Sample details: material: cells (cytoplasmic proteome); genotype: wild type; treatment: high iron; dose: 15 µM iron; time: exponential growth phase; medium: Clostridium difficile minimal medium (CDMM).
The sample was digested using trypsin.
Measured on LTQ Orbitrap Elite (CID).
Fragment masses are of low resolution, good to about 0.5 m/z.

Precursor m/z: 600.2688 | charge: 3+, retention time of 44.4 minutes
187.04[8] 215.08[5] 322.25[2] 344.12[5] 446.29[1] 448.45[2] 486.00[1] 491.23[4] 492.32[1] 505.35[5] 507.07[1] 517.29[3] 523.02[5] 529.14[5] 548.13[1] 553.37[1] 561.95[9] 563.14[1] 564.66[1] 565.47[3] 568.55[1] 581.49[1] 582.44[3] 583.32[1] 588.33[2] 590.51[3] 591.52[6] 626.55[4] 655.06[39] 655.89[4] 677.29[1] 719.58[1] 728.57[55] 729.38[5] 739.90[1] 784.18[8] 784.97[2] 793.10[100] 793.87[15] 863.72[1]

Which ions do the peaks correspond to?
505.35 is y8++; 561.95 is y9++; 626.55 is y10++; 655.06 is y11++; 728.57 is y12++; 793.10 is y13++; 215.08 is b2; 344.12 is b3; 491.23 is b4; 187.04 is a2; 784.18 is y13-H2O++ or y13-NH3++; 492.32 is b4 isotope

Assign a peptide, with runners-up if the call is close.
1. DVEFGELNSQDKDM(ox)R [99%]